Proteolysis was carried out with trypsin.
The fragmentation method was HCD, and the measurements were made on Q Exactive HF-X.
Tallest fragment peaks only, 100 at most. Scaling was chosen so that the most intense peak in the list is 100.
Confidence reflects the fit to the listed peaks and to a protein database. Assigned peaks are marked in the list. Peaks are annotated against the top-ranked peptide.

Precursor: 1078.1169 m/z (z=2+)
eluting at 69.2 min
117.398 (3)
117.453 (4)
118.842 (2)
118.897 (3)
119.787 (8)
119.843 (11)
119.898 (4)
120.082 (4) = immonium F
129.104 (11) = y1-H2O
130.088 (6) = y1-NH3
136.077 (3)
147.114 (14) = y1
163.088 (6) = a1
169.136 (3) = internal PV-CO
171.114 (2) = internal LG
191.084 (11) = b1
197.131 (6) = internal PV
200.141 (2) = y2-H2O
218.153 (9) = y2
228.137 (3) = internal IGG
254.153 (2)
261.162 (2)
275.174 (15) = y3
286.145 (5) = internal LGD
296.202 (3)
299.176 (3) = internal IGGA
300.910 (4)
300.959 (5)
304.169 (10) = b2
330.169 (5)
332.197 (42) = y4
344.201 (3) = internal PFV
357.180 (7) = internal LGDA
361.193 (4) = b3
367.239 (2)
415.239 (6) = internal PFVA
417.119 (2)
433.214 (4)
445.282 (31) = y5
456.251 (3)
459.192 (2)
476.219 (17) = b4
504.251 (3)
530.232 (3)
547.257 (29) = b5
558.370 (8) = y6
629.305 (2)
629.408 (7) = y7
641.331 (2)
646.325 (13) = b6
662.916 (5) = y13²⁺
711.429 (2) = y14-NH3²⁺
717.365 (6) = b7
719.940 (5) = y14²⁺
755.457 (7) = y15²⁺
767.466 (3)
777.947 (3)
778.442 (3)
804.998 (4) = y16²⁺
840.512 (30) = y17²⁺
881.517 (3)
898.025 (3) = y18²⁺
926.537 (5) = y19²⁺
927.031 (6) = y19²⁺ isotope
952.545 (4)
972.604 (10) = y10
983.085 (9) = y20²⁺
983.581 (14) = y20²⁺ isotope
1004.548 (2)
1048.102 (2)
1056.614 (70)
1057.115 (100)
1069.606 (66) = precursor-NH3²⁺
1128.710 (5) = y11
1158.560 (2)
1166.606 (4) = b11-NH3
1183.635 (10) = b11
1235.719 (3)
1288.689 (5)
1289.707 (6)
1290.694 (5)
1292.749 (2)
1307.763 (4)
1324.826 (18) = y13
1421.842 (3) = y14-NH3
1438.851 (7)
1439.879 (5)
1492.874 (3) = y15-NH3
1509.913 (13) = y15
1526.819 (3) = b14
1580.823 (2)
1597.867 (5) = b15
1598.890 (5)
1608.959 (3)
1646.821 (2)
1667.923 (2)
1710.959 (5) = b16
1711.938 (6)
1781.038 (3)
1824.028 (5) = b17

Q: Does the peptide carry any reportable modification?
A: Yes, the peptide is modified: carbamylation on the N-terminus.

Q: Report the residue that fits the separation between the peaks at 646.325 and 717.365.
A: The two peaks differ by 71.040; this matches alanine (A), residue mass 71.037.

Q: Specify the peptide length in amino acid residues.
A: Length: 21 residues.

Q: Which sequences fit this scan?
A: [+43.0058]-FLGDAVANPVRPFVAIIGGAK - 0.85

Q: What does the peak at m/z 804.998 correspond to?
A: The peak at m/z 804.998 comes from y16²⁺, that is, the last 16 residues (VANPVRPFVAIIGGAK), charge 2+.

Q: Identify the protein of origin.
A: Phosphoglycerate kinase (pgk, A0AB35G0F9, Leuconostoc gelidum), residues 188 to 208; the same sequence is also encoded elsewhere (other genes: 1).